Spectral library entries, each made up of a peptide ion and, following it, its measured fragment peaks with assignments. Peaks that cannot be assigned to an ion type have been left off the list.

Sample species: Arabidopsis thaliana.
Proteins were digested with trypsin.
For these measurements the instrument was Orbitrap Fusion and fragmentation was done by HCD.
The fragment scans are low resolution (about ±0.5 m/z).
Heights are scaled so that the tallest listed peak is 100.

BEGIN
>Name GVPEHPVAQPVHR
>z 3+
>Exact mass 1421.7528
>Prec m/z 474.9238
Peak m/z     rel_int      annotation
--------------------------------------
903.7        100.0        y8
508.4        69.4         y4
904.6        63.0         y8 M+1
634.2        44.5         y11++
509.3        29.3         y4 M+1
707.6        23.9         y6
452.6        20.3         y8++
520.9        17.1         y9++
312.3        12.3         y2
806.5        9.0          y7
636.4        8.6          y5
585.7        7.4          y10++
807.7        6.0          y7 M+1
END
Match confidence: near certain, 99%